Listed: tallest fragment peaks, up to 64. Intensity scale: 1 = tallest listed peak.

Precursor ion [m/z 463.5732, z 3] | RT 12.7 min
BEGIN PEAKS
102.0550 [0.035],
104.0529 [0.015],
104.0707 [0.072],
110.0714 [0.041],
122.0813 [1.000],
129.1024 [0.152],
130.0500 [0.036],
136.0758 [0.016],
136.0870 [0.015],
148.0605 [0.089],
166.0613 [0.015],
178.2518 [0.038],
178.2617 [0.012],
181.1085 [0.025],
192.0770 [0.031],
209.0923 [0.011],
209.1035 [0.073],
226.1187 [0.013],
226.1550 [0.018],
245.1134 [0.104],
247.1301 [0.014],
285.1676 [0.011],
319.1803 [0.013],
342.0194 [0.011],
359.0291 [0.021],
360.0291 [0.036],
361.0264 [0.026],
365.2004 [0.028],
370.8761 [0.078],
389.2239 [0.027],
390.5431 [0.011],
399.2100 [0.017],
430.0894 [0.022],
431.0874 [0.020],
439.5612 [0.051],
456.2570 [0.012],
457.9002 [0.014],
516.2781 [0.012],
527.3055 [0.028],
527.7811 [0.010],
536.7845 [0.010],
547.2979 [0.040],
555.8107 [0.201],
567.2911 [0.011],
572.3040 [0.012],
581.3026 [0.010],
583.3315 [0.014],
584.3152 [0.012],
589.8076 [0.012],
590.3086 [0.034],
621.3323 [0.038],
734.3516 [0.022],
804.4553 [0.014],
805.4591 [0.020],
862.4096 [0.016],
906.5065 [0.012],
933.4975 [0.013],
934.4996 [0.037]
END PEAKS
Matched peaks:
ion	m/z
b9 2+	555.8107
y1	148.0605
b9-NH3 2+	547.2979
b10 2+	621.3323
y1-H2O	130.0500
immonium E	102.0550
b4	527.3055
y6	734.3516
b3	399.2100
y7	862.4096
immonium M	104.0529
p-NH3 3+	457.9002
b5-H2O 2+	319.1803
b2	285.1676
Likeliest peptide: RQNKQLRADME (prob. 0.99)
Modified residues: none; Molecular formula: C55H97N21O19S; Theoretical neutral mass: 1387.6990 Da; Mass error: -0.9 ppm; Bond coverage: 6 of 10; Species: Homo sapiens; Observed mass: 1387.698 Da; Residues whose order the peaks leave open: R1-Q2, L6-D9

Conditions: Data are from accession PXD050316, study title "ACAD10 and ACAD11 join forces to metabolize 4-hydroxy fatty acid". The sample originates from Homo sapiens. HA/SBP-tagged ACAD10 affinity-purified from HepG2 lysate with anti-HA or streptavidin beads; S-Trap digestion with trypsin/LysC; nano-LC reversed-phase C18 gradient; Orbitrap Fusion Lumos DDA with HCD, Orbitrap MS1/MS2; Proteome Discoverer Sequest search. Experimental condition: material: cell lysate affinity pull-down; extract: anti-HA pull-down. Measured on Orbitrap Fusion Lumos (HCD).